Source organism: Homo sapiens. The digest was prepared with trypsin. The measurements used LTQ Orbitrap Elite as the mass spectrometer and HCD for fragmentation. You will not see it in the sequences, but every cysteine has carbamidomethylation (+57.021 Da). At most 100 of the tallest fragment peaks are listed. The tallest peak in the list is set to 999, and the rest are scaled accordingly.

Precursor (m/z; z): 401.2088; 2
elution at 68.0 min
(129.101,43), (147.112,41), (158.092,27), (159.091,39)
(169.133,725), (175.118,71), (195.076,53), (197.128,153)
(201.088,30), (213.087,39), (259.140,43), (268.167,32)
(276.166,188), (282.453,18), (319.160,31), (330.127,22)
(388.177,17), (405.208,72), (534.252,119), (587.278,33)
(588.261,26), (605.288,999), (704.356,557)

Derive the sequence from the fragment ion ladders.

The precursor, m/z 401.2088 with charge state 2+, has neutral mass 800.403 Da.

y fragments, read from the C-terminus, starting with one water and one proton (19.018):
y1 175.118: +156.100 = R
y2 276.166: +101.048 = T
y3 405.208: +129.042 = E
y4 534.252: +129.044 = E
y5 605.288: +71.036 = A
y6 704.356: +99.068 = V
The whole peptide (MH+) lies 97.05 above the last y ion, matching P

b ions in order from the N-terminus, measured from a proton (1.007):
b2 197.128: +196.121 = a gap (could be P + V, in either order)
b3 268.167: +71.039 = A

So the match is PVAEETR, and its mass works out to 800.403 Da.

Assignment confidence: high, 99%
Assigned peaks: 158.092 = y1-NH3; 169.133 = a2; 175.118 = y1; 197.128 = b2; 201.088 = internal AE; 259.140 = y2-NH3; 268.167 = b3; 276.166 = y2; 330.127 = internal AEE; 405.208 = y3; 534.252 = y4; 587.278 = y5-H2O; 588.261 = y5-NH3; 605.288 = y5; 704.356 = y6